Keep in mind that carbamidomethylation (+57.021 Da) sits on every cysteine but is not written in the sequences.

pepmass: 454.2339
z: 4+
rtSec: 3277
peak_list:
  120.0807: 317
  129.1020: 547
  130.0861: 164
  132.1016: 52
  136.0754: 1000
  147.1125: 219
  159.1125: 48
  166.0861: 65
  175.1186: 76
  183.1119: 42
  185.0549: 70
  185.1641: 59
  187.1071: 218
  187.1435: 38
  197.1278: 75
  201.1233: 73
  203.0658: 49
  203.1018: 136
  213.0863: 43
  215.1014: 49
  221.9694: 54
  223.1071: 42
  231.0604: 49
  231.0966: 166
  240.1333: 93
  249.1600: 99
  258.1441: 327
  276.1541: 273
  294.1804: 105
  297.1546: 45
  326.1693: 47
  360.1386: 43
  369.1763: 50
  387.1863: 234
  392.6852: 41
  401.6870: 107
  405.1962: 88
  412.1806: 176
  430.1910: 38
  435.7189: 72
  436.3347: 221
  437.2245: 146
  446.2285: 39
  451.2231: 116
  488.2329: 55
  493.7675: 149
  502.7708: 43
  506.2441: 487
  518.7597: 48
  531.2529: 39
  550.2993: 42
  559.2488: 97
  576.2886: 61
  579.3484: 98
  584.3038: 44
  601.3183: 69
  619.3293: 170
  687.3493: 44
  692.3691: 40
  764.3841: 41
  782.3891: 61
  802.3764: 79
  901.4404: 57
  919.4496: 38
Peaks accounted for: y1 = 147.11; y2 = 276.15; y3 = 405.20; y3²⁺ = 203.10; y4 = 506.24; y5 = 619.33; y6 = 782.39; b4 = 430.19; b8 = 919.45; y1-H2O = 129.10; y1-NH3 = 130.09; y2-H2O = 258.14; y3-H2O = 387.19; y4-H2O = 488.23; y5-H2O = 601.32; y6-H2O = 764.38; b3-H2O = 297.15; b4-H2O = 412.18; b5-H2O = 559.25; b6-H2O = 687.35; b7-H2O = 802.38; b7-H2O²⁺ = 401.69; b8-H2O = 901.44; b8-H2O²⁺ = 451.22; int. DV-CO = 187.11; int. TE-H2O = 213.09; int. DV = 215.10; int. TE = 231.10; int. TEE = 360.14; immonium F = 120.08; immonium Y = 136.08
Top hit: EGKDFKDVIYLTEEK, probability 0.99
Modified residues: none; Elemental formula: C82H128N18O28; Error: -4.4 ppm; Explained intensity: 71%; Cleavages seen: 8 of 14; Protein match: Ubiquitin-protein ligase E3A (Ube3a, O08759); Residues the ladder does not order: E1-D4, F5-V8

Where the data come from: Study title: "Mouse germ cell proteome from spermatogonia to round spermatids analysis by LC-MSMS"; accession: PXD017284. The sample analysed here came from Mus musculus. Sample details: material: male germ cells; time: round spermatids; fraction: fraction 1. The digesting enzyme was trypsin. Acquired on Q Exactive HF with HCD.